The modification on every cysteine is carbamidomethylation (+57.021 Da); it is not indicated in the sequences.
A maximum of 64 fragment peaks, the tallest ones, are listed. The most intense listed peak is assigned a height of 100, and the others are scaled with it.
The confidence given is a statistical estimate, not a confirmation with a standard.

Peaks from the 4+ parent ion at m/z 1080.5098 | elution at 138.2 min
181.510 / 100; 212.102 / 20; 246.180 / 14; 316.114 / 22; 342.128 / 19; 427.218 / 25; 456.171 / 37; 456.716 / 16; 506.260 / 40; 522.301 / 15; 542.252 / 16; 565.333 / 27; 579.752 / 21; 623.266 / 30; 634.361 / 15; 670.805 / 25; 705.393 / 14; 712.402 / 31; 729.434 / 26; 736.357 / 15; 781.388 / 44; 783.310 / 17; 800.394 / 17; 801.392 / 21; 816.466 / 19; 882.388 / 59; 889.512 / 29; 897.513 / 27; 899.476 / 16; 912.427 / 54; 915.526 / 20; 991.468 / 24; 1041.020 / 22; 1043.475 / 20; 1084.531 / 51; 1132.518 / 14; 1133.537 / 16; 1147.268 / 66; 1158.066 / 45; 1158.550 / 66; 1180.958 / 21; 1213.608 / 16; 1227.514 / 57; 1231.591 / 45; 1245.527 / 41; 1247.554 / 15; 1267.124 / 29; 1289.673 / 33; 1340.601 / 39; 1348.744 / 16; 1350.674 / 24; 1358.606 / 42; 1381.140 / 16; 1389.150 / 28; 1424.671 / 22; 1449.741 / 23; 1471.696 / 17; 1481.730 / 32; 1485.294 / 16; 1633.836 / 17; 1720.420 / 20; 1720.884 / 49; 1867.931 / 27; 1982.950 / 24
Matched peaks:
246.180  y2 +VK
522.301  y4 +EF
800.394  y6 +YD
1867.931  y16
991.468  y17 2+ +N
1041.020  y18 2+ +V
1084.531  y19 2+ +S
1158.066  y20 2+ +F
1231.591  y21 2+ +F
1267.124  y22 2+ +A
1389.150  y24 2+ +DE
1424.671  y25 2+ +A
781.388  b7
912.427  b8 +M
456.716  b8 2+
1043.475  b9 +M
579.752  b10 2+ +D
1245.527  b11 +S
623.266  b11 2+
1358.606  b12 +I
1471.696  b13 +L
736.357  b13 2+
1227.514  b11-H2O
1340.601  b12-H2O
670.805  b12-H2O 2+
316.114  ADE internal
Possible identities:
1) HLLSSDQMMDSILADEAFFSVNSSSESLNHLLYDEFVK (highly likely, 90%)
PTMs: none; Bonds covered: 18 of 37; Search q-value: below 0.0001; Precursor neutral mass: 4318.010 Da; Stretches of unproven order: H1-Q7, D15-E16, S23-L32, Y33-D34, E35-F36, V37-K38

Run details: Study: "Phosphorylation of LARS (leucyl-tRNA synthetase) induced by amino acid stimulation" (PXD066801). Sample organism: Homo sapiens. Sample conditions: strain: HEK293T; material: cells; genotype: overexpression of FLAG-tagged LARS; extract: anti-FLAG affinity purification, in-gel digest of LARS band. Proteins were digested with trypsin. Spectrometer: Orbitrap Eclipse.